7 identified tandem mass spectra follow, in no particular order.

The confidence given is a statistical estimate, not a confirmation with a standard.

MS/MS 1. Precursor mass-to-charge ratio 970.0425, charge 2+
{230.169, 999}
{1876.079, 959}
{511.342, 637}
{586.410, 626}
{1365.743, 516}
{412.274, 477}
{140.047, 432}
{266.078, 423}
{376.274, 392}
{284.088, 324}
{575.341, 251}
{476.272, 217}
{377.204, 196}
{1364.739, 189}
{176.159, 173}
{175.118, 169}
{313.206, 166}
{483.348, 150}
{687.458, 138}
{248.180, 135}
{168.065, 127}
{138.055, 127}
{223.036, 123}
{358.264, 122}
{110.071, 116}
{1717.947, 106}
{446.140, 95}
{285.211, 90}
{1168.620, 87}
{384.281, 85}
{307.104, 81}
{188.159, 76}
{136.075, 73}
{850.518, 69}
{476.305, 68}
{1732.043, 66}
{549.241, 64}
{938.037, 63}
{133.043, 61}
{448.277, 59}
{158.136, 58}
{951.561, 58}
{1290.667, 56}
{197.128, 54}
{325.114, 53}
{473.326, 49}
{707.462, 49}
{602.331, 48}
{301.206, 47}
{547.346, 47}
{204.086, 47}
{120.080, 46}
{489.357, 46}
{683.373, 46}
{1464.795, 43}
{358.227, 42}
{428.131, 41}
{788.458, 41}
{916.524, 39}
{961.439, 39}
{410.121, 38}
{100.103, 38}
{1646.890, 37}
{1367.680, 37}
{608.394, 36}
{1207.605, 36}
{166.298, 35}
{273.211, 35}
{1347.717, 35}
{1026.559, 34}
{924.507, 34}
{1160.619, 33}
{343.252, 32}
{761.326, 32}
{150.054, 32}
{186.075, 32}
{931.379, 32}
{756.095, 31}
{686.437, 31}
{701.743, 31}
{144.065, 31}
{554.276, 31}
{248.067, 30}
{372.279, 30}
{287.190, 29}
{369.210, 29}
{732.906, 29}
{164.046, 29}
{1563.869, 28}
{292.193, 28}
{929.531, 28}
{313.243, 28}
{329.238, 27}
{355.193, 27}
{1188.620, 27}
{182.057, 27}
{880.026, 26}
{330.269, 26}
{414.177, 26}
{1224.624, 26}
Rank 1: (tmt)-M(ox)VVPVGC(cam)TYTPLK(tmt) 99%
PTMs: a TMT 6/10/11-plex tag on the N-terminus, oxidation on M1, carbamidomethylation on C7 and a TMT 6/10/11-plex tag on K13
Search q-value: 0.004
Protein's organism: Nematostella vectensis
Stretches of unproven order: P4-V5, G6-C7
Fragment assignments: 230.169 (cleaved tag), 511.342 (b_3-CH4SO), 586.410 (y_3), 412.274 (b_2-CH4SO), 376.274 (y_1), 575.341 (b_3), 476.272 (b_2), 377.204 (b_1), 1364.739 (y_10), 687.458 (y_4), 358.264 (y_1-H2O), 1168.620 (y_8), 136.075 (Y immonium), 850.518 (y_5), 938.037 (prec-CH4SO^2+), 133.043 (C(cam) immonium), 448.277 (a_2), 951.561 (y_6), 707.462 (b_5-CH4SO), 547.346 (a_3), 489.357 (y_2), 608.394 (b_4-CH4SO), 1347.717 (y_10-NH3), 1188.620 (b_9-CH4SO), 414.177 (PVGC(cam) internal)

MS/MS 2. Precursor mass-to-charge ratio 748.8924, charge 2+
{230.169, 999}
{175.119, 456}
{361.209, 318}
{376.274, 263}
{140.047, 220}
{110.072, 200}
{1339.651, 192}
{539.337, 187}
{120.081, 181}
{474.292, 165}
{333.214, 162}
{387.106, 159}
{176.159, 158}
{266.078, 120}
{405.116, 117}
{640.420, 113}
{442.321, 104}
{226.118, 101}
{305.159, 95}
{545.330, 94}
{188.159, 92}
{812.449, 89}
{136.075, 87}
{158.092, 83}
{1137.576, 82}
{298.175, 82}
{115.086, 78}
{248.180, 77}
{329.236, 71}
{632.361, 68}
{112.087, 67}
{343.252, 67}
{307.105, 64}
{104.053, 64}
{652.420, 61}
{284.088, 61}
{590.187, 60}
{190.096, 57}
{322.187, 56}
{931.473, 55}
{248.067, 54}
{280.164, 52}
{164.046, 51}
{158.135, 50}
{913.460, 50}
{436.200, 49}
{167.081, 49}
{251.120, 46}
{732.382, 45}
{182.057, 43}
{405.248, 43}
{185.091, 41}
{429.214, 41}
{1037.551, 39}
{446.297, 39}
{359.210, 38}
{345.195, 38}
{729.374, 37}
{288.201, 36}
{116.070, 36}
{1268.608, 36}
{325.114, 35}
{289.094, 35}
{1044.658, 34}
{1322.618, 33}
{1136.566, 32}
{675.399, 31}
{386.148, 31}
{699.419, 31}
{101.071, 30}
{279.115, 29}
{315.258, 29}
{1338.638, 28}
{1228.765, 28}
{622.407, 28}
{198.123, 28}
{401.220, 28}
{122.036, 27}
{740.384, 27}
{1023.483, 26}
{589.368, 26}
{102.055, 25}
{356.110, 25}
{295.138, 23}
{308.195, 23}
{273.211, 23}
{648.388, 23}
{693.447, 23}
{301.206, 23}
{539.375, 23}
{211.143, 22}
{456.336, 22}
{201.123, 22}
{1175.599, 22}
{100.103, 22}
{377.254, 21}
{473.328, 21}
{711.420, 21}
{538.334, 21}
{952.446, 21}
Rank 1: (tmt)-MLASDPSLMFR 99%
PTMs: a TMT 6/10/11-plex tag on the N-terminus
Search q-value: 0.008
Protein's organism: Nematostella vectensis
Stretches of unproven order: D5-S7, L8-M9
Fragment assignments: 230.169 (cleaved tag), 175.119 (y_1), 361.209 (b_1), 120.081 (F immonium), 474.292 (b_2), 333.214 (a_1), 305.159 (y_2-NH3), 545.330 (b_3), 158.092 (y_1-NH3), 298.175 (PSL internal), 632.361 (b_4), 112.087 (R-NH3 immonium), 104.053 (M immonium), 322.187 (y_2), 931.473 (b_7), 280.164 (PSL-H2O internal), 913.460 (b_7-H2O), 436.200 (y_3-NH3), 732.382 (y_6-H2O), 429.214 (PSLM internal), 446.297 (a_2), 729.374 (b_5-H2O), 1136.566 (y_10), 740.384 (prec-NH3^2+), 1023.483 (y_9), 1175.599 (b_9), 952.446 (y_8)

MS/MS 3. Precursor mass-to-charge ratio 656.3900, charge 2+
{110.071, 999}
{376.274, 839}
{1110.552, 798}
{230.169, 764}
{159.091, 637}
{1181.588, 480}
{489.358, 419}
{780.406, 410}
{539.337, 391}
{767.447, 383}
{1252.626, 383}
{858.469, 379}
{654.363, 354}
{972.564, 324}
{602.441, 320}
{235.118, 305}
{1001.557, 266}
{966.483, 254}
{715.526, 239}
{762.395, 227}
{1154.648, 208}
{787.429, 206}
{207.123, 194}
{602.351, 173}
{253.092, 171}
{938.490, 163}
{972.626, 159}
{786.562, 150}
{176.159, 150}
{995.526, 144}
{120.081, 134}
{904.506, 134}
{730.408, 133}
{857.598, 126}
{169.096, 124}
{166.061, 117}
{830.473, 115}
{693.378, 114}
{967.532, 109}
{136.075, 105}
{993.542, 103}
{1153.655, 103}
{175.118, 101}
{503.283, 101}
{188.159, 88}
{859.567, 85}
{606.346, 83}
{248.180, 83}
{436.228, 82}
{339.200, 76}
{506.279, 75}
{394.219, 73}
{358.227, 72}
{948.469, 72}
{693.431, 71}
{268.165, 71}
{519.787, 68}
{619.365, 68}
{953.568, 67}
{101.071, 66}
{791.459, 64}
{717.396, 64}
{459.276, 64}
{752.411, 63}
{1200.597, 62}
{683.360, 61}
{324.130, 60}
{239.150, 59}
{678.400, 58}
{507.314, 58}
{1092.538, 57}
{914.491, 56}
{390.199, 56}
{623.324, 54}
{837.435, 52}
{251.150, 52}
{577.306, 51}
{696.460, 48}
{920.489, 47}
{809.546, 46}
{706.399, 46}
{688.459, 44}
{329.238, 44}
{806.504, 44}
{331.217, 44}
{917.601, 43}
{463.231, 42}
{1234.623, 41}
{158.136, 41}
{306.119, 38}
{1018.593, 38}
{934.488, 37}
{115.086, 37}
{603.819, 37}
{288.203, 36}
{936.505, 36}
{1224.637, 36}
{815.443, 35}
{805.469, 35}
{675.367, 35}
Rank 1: (tmt)-EFISVMK(tmt) 90%
PTMs: a TMT 6/10/11-plex tag on the N-terminus and a TMT 6/10/11-plex tag on K7
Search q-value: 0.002
Protein's organism: Nematostella vectensis
Stretches of unproven order: none
Fragment assignments: 376.274 (y_1), 230.169 (cleaved tag), 120.081 (F immonium), 506.279 (b_2), 619.365 (b_3), 953.568 (y_6), 678.400 (a_4), 507.314 (y_2), 706.399 (b_4), 806.504 (y_5), 331.217 (a_1), 936.505 (b_6), 805.469 (b_5)

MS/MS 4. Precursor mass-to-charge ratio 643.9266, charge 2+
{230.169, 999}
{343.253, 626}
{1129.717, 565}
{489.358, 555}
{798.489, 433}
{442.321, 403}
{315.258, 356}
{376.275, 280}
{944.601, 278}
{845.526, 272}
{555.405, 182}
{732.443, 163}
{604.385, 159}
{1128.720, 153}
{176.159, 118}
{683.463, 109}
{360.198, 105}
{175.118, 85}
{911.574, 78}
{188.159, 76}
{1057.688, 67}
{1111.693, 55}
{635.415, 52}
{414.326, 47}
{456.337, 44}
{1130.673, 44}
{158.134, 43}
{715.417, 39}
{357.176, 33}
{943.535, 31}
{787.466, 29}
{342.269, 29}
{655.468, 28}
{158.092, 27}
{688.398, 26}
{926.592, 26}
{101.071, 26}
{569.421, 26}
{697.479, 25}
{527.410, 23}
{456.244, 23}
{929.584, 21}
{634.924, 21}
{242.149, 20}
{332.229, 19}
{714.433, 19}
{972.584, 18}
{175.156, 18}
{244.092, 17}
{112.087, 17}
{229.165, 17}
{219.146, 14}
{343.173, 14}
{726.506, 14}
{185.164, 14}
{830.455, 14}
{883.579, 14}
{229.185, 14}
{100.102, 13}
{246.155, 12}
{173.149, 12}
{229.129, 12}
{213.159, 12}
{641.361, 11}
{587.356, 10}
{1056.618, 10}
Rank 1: (tmt)-IVLQDIK(tmt) 99%
PTMs: a TMT 6/10/11-plex tag on the N-terminus and a TMT 6/10/11-plex tag on K7
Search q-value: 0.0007
Stretches of unproven order: none
Fragment assignments: 230.169 (cleaved tag), 343.253 (b_1), 489.358 (y_2), 798.489 (b_5), 442.321 (b_2), 315.258 (a_1), 376.275 (y_1), 944.601 (y_6), 845.526 (y_5), 555.405 (b_3), 732.443 (y_4), 604.385 (y_3), 683.463 (b_4), 911.574 (b_6), 635.415 (prec-NH3^2+), 414.326 (a_2), 715.417 (y_4-NH3), 357.176 (LQD internal), 655.468 (a_4), 926.592 (y_6-H2O), 101.071 (Q immonium), 527.410 (a_3), 456.244 (VLQD internal), 634.924 (prec-H2O^2+), 242.149 (LQ internal), 714.433 (y_4-H2O), 244.092 (QD internal), 185.164 (VL-CO internal), 883.579 (a_6), 213.159 (VL internal), 587.356 (y_3-NH3)

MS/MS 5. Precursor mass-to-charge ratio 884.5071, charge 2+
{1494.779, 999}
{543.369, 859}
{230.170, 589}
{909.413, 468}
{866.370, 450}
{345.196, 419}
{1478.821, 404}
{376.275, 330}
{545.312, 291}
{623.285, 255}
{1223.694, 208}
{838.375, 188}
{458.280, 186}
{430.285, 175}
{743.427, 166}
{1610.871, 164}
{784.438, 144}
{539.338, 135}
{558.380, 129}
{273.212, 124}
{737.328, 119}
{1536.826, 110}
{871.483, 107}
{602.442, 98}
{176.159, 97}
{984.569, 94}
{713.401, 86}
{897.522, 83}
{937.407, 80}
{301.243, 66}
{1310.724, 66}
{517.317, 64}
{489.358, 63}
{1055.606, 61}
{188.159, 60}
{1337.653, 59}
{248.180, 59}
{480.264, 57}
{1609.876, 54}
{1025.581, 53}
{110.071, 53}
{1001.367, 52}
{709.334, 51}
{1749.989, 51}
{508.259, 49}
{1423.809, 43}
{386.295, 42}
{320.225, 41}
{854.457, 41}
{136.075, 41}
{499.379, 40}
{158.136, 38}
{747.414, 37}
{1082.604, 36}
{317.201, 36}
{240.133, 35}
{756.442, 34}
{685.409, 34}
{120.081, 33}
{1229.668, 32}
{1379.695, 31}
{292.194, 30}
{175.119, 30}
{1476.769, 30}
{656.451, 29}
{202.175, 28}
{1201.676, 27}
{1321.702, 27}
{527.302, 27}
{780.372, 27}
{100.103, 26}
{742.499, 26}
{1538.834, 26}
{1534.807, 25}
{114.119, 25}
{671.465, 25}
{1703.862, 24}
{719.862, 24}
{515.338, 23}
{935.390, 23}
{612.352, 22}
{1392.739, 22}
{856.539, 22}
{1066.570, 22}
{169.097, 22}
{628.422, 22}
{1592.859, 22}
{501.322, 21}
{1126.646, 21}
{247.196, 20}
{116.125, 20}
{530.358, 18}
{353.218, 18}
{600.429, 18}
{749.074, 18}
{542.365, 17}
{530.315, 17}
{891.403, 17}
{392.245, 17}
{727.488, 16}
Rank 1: (tmt)-DLSPAALQGFYK(tmt) 99%
PTMs: a TMT 6/10/11-plex tag on the N-terminus and a TMT 6/10/11-plex tag on K12
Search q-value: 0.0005
Protein's organism: Nematostella vectensis
Stretches of unproven order: none
Fragment assignments: 230.170 (cleaved tag), 345.196 (b_1), 376.275 (y_1), 545.312 (b_3), 1223.694 (y_9), 458.280 (b_2), 430.285 (a_2), 743.427 (y_4), 784.438 (b_6), 539.338 (y_2), 871.483 (y_5), 984.569 (y_6), 713.401 (b_5), 897.522 (b_7), 1310.724 (y_10), 517.317 (a_3), 1055.606 (y_7), 1025.581 (b_8), 1423.809 (y_11), 854.457 (y_5-NH3), 136.075 (Y immonium), 1082.604 (b_9), 317.201 (a_1), 240.133 (PAA internal), 756.442 (a_6), 685.409 (a_5), 120.081 (F immonium), 1229.668 (b_10), 1201.676 (a_10), 527.302 (b_3-H2O), 612.352 (y_9^2+), 1392.739 (b_11), 1126.646 (y_8), 353.218 (PAAL internal)

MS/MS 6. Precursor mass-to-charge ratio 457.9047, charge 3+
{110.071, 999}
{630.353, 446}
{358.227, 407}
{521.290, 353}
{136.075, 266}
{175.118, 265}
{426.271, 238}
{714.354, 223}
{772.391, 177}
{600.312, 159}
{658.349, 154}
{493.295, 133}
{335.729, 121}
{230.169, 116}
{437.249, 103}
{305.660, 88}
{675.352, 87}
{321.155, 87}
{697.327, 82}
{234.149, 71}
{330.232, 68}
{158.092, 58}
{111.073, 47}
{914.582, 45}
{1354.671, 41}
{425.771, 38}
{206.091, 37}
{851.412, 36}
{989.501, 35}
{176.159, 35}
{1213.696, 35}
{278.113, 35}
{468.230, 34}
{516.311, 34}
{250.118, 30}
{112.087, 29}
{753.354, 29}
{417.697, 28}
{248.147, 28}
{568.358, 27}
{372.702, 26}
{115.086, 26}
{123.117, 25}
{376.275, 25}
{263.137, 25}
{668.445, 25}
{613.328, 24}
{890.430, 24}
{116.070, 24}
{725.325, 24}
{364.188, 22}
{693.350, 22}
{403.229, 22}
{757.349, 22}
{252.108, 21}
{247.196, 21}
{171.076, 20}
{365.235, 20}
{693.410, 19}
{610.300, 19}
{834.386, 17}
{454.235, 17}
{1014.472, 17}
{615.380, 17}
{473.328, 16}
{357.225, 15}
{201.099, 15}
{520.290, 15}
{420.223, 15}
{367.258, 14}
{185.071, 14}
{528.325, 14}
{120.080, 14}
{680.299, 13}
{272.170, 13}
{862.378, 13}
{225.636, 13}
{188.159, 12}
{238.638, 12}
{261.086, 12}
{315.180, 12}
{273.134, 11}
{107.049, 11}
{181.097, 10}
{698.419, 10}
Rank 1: (tmt)-QYHNYVYR 99%
PTMs: a TMT 6/10/11-plex tag on the N-terminus
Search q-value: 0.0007
Protein's organism: Nematostella vectensis
Stretches of unproven order: V6-Y7
Fragment assignments: 110.071 (H immonium), 630.353 (a_3), 358.227 (b_1), 521.290 (b_2), 136.075 (Y immonium), 175.118 (y_1), 714.354 (y_5), 772.391 (b_4), 600.312 (y_4), 658.349 (b_3), 493.295 (a_2), 230.169 (cleaved tag), 437.249 (y_3), 321.155 (y_2-NH3), 697.327 (y_5-NH3), 330.232 (a_1), 158.092 (y_1-NH3), 111.073 (H immonium isotope), 851.412 (y_6), 278.113 (NY internal), 468.230 (b_5^2+), 250.118 (NY-CO internal), 112.087 (R-NH3 immonium), 417.697 (y_6-NH3^2+), 263.137 (YV internal), 252.108 (HN internal), 834.386 (y_6-NH3), 1014.472 (y_7), 420.223 (y_3-NH3)

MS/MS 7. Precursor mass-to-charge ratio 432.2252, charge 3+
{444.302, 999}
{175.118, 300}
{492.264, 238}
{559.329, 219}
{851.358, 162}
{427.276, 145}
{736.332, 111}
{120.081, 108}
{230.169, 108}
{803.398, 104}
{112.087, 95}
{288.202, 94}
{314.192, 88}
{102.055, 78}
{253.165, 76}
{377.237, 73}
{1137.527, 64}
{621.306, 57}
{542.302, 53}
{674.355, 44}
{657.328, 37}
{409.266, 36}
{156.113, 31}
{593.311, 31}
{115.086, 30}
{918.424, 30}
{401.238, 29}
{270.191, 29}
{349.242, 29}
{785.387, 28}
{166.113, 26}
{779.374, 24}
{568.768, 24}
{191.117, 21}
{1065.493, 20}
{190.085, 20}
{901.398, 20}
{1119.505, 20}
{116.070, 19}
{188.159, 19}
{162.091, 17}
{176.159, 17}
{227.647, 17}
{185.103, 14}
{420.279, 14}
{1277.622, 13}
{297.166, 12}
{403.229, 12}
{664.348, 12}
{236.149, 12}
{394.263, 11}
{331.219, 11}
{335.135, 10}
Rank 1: (tmt)-FDEDDLRR 99%
PTMs: a TMT 6/10/11-plex tag on the N-terminus
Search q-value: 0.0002
Protein's organism: Nematostella vectensis
Stretches of unproven order: none
Fragment assignments: 444.302 (y_3), 175.118 (y_1), 492.264 (b_2), 559.329 (y_4), 851.358 (b_5), 427.276 (y_3-NH3), 736.332 (b_4), 120.081 (F immonium), 230.169 (cleaved tag), 803.398 (y_6), 112.087 (R-NH3 immonium), 314.192 (y_2-NH3), 102.055 (E immonium), 377.237 (b_1), 621.306 (b_3), 542.302 (y_4-NH3), 674.355 (y_5), 657.328 (y_5-NH3), 593.311 (a_3), 918.424 (y_7), 270.191 (LR internal), 349.242 (a_1), 785.387 (y_6-H2O), 166.113 (y_2^2+), 901.398 (y_7-NH3), 331.219 (y_2)

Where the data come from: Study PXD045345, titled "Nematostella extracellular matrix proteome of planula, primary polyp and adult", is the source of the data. The sample originates from Nematostella vectensis. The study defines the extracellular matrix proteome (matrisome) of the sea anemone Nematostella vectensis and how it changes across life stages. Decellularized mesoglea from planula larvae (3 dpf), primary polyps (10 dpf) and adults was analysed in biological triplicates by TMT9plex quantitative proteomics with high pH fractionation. Digestion protease: trypsin. Instrument | Q Exactive.